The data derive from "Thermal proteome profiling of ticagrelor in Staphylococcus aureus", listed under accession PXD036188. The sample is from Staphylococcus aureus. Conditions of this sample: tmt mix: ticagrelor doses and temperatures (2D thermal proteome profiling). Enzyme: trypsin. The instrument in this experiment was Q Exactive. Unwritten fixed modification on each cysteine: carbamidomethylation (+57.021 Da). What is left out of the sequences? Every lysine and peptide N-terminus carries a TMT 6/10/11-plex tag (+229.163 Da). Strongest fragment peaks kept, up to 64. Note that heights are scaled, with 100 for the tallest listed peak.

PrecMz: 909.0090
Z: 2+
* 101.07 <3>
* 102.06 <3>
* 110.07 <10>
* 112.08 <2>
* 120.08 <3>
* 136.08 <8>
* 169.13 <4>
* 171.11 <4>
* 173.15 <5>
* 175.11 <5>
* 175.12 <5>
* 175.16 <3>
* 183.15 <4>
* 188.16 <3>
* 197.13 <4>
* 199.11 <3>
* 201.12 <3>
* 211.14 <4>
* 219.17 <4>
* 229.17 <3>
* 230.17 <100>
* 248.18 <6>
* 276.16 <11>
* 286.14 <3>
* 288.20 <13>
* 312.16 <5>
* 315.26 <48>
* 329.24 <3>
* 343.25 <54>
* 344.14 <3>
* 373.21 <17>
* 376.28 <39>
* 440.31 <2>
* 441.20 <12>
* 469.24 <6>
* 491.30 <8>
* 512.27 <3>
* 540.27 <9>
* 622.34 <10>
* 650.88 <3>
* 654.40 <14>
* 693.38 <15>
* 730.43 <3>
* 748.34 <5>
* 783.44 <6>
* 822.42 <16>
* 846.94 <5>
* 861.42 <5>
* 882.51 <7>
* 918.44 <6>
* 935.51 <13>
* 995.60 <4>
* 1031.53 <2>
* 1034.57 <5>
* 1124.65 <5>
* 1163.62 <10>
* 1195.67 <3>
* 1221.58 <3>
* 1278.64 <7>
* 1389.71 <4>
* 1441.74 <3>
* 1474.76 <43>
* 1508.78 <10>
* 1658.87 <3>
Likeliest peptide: IPVDEVIEAMDK (very strong, 99%)
Mods: only the fixed ones
Chemical formula: C75[13C]8H139N15[15N]2O25S
Monoisotopic mass: 1816.0058 Da
Precursor mass error: -1.3 ppm
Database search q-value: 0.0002
Neutral mass: 1816.003 Da
Order taken from the database: none
Peak identities: [(230.17, "intact tag"), (343.25, "b1"), (315.26, "a1"), (1474.76, "y11"), (376.28, "y1"), (822.42, "y5"), (693.38, "y4"), (654.40, "b4"), (935.51, "y6"), (441.20, "internal-PVDE"), (1163.62, "y8"), (622.34, "y3"), (540.27, "internal-PVDEV"), (491.30, "y2"), (1278.64, "y9"), (882.51, "b6"), (783.44, "b5"), (1034.57, "y7"), (1124.65, "b8"), (312.16, "internal-PVD"), (995.60, "b7"), (169.13, "internal-PV-CO"), (197.13, "internal-PV"), (1441.74, "b11"), (1195.67, "b9"), (102.06, "imm(E)"), (344.14, "internal-VDE"), (440.31, "b2")]